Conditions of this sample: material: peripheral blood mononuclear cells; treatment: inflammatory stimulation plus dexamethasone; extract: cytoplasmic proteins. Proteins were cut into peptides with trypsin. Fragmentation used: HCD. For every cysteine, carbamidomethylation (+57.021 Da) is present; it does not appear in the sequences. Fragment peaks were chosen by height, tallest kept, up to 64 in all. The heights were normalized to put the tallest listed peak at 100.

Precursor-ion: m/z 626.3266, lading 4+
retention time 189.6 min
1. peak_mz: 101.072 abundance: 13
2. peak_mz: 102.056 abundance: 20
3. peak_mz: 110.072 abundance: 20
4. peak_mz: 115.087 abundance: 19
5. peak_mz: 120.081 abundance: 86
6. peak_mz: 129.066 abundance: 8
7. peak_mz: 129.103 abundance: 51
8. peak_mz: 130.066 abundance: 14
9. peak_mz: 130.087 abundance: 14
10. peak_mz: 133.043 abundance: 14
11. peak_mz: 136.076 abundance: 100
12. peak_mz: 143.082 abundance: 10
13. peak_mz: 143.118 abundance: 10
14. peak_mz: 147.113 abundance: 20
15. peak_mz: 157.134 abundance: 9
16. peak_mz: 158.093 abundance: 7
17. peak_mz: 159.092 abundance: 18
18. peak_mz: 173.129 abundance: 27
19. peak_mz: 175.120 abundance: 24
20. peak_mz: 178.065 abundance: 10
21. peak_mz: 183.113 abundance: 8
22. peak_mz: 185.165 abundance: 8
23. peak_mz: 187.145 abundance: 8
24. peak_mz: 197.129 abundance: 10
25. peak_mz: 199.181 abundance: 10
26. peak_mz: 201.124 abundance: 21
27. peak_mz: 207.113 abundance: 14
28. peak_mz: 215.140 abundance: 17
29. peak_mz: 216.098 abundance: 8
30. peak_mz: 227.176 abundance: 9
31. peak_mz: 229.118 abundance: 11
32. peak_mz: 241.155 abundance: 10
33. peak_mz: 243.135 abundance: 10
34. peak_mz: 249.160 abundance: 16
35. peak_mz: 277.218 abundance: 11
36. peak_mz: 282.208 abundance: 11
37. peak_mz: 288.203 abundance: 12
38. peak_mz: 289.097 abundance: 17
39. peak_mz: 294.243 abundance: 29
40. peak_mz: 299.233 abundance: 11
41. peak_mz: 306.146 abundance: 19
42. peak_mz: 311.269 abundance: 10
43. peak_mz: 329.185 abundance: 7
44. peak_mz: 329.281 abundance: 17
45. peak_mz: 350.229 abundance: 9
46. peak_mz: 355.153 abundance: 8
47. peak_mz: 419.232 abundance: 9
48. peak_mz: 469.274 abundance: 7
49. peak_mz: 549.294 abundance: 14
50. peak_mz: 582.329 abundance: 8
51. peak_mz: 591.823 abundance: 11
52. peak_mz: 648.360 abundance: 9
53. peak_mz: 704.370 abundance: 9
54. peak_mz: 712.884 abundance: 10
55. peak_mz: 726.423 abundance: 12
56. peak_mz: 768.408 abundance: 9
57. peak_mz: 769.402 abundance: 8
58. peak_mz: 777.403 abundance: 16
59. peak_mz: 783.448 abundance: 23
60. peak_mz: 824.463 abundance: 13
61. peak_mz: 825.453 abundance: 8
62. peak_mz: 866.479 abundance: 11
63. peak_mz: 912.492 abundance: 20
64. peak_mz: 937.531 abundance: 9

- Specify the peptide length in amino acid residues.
  Length: 22 residues.

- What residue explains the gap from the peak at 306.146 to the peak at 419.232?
  Delta = 113.086; match: leucine or isoleucine (L/I) (residue mass 113.084).

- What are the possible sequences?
  AAYLLGCSLEELSSAIFKHQHK
Conf.: 0.99

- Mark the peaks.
  101.072 -> imm(Q); 102.056 -> imm(E); 110.072 -> imm(H); 115.087 -> a2; 120.081 -> imm(F); 129.103 -> y1-H2O; 130.087 -> y1-NH3; 133.043 -> imm(C(cam)); 136.076 -> imm(Y); 143.082 -> b2; 147.113 -> y1; 306.146 -> b3; 419.232 -> b4; 469.274 -> y7^2+; 549.294 -> y4; 591.823 -> y10^2+; 648.360 -> y11^2+; 704.370 -> y12-NH3^2+; 712.884 -> y12^2+; 768.408 -> y13-H2O^2+; 777.403 -> y13^2+; 824.463 -> y6; 937.531 -> y7

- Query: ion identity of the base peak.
  For m/z 136.076, the assignment is imm(Y): the immonium ion of tyrosine.

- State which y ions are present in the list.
  y1, y4, y6, y7, y10, y11, y12 and y13.

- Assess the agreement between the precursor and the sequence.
  Expected m/z 626.3257; deviation +1.4 ppm.